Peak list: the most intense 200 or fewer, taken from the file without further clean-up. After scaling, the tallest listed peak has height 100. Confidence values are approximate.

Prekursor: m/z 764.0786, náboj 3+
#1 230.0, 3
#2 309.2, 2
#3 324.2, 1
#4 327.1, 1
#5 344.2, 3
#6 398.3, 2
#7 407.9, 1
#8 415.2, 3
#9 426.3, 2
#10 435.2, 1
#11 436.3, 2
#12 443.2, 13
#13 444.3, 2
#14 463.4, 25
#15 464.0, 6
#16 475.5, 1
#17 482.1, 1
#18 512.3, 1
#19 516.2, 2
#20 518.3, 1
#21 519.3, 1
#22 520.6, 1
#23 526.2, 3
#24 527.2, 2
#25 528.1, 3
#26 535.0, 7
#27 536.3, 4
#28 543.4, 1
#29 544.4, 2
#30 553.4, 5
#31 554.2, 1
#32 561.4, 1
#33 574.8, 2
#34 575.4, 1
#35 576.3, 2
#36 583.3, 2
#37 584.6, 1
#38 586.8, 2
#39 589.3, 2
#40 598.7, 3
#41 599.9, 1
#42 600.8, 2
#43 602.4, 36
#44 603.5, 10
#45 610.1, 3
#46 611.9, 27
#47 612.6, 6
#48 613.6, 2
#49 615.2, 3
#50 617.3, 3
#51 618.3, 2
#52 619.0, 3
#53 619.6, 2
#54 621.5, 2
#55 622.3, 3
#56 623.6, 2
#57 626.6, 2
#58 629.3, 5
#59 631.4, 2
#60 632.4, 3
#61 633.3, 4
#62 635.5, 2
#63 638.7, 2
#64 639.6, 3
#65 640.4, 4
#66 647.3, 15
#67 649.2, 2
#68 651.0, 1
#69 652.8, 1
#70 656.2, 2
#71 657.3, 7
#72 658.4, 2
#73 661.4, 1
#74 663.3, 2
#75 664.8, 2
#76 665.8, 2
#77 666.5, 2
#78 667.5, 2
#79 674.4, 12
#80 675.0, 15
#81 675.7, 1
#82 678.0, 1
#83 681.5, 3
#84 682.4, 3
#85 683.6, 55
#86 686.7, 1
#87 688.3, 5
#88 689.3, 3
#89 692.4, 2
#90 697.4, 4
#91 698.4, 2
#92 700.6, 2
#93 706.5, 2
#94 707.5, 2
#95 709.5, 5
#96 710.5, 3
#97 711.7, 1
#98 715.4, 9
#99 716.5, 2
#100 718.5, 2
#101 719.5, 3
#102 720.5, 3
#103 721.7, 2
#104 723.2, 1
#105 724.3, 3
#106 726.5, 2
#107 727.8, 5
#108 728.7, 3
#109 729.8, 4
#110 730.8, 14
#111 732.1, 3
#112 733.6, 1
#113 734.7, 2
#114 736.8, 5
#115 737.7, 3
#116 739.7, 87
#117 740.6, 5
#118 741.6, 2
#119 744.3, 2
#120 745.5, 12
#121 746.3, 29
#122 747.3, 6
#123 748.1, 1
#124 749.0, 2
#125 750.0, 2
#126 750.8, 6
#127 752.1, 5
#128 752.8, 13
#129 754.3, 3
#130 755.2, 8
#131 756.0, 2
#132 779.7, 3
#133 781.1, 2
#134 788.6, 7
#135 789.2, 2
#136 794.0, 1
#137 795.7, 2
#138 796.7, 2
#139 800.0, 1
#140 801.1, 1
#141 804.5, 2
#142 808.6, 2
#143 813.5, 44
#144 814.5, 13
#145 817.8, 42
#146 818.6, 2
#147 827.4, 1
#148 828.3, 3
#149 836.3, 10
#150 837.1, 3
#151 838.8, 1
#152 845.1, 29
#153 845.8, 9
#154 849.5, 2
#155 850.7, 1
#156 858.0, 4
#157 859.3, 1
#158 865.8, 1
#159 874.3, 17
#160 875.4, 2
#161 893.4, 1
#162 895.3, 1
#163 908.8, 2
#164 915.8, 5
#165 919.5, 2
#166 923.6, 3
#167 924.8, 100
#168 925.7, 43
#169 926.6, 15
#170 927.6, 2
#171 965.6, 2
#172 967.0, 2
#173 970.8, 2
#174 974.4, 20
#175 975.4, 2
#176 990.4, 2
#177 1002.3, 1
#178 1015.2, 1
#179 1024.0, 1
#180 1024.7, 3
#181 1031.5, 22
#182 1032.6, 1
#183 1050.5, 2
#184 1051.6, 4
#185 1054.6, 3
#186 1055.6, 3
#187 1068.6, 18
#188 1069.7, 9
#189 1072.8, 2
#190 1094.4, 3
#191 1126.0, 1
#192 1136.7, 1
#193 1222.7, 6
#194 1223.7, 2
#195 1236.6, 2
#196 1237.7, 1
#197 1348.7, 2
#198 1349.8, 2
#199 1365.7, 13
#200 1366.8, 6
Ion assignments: y5+ = 602.4, y6+ = 715.4, y8++ = 463.4, y9+ = 1054.6, y11+ = 1222.7, y11++ = 611.9, y14++ = 739.7, y15++ = 817.8, y16++ = 874.3, y17++ = 924.8, y18++ = 974.4, y19++ = 1031.5, b3+ = 344.2, b4+ = 443.2, b5+ = 544.4, b6+ = 657.3, b7+ = 813.5, b10+ = 1068.6, b12+ = 1236.6, b12++ = 619.0, b13+ = 1365.7, b13++ = 683.6, b15++ = 788.6, b16++ = 845.1, y6-H2O+ = 697.4, b6-NH3+ = 640.4, b13-H2O++ = 674.4, b4+ M+1 = 444.3, y5+ M+1 = 603.5, b6+ M+1 = 658.4, y6-H2O+ M+1 = 698.4, y6+ M+1 = 716.5, b7+ M+1 = 814.5, y9+ M+1 = 1055.6, b10+ M+1 = 1069.7, y11+ M+1 = 1223.7, b12+ M+1 = 1237.7, b13+ M+1 = 1366.8
Candidate: NDNVTLRPGTPAEPLLPFNPK
Conf.: very strong
Lower-ranked matches: none
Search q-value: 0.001; Observed mass: 2289.214 Da; Residues the ladder does not order: N1-D2, P8-T10, P11-A12, P14-L15, P17-K21

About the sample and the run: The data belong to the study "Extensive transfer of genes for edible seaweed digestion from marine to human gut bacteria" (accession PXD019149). The sample analysed here came from Bacteroides thetaiotaomicron. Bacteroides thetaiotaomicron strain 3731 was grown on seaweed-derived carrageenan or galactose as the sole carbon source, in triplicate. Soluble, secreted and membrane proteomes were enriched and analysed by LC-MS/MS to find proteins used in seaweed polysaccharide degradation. Proteolysis: trypsin. Measurements were performed with LTQ Orbitrap Classic as the instrument. MS2 resolution: low (0.5 m/z tolerance).